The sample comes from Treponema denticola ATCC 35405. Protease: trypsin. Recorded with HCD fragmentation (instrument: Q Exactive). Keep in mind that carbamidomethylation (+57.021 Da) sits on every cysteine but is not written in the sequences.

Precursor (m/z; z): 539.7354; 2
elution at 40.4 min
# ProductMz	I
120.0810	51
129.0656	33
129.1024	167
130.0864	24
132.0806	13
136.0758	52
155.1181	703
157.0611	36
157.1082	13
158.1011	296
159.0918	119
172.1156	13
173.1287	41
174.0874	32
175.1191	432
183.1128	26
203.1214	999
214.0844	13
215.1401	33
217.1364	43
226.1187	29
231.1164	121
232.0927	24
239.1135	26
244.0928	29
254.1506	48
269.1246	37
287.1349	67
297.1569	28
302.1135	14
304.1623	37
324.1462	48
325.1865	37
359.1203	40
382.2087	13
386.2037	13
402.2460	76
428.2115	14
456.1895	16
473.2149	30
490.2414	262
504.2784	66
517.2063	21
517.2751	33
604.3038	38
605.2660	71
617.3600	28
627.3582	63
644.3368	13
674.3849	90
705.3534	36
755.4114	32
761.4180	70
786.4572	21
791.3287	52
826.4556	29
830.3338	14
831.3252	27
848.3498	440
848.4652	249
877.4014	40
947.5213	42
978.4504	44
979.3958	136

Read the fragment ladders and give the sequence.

Precursor neutral mass is 1077.456 Da (m/z 539.7354, charge state 2+).

y series from the C-terminal end, starting value H2O + H+ (19.018):
y1 175.1191: +156.1013 = R
y2 304.1623: +129.0432 = E
y3 490.2414: +186.0791 = W
y4 605.2660: +115.0246 = D
y(n) 791.3287: +186.0627 = perhaps W, or A + D, or E + G (order unknown)
y(n) 848.3498: +57.0211 = G
y(n) 979.3958: +131.0460 = M
Subtracting the last y ion from MH+: 99.07 = V

These steps get as far as VMG[gap 186.0627]DWER, leaving the gaps open.

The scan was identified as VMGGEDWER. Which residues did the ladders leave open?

GE accounts for the 186.0627 gap (calc. 186.064).
Its calculated mass is 1077.455 Da, and the precursor gives 1077.456.

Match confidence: very strong, 99%
Peak assignments: 157.1082 [y1-H2O]; 159.0918 [imm W]; 175.1191 [y1]; 203.1214 [a2]; 231.1164 [b2]; 244.0928 [int(GGE)]; 287.1349 [y2-NH3]; 302.1135 [int(DW)]; 304.1623 [y2]; 359.1203 [int(GGED)]; 456.1895 [b5-H2O]; 473.2149 [y3-NH3]; 490.2414 [y3]; 605.2660 [y4]; 791.3287 [y6]; 831.3252 [y7-NH3]; 848.3498 [y7]; 979.3958 [y8]